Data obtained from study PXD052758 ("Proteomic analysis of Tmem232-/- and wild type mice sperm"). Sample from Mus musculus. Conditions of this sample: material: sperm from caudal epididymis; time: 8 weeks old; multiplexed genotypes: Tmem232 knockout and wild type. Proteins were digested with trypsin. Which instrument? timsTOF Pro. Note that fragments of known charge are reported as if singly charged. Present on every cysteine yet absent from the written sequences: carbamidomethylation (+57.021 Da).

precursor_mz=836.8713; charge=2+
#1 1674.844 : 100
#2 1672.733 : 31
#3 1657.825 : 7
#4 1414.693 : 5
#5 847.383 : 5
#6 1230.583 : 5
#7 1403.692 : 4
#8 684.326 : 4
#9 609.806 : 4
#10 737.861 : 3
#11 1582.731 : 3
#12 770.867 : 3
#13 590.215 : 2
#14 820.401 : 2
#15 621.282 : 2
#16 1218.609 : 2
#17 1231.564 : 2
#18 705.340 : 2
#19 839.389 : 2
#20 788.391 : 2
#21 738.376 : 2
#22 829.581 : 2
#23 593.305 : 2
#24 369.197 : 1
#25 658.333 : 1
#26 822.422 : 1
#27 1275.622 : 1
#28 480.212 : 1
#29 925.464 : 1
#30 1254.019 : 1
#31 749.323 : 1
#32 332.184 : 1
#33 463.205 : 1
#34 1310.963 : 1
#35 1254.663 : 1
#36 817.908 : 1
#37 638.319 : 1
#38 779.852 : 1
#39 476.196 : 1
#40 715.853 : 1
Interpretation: GICGSDVHYWEHGR
Probability: 0.70
Neutral mass: 1671.728 Da
Peak assignments: 369.197 (y3); 590.215 (b6); 684.326 (y5); 847.383 (y6); 1672.733 (parent)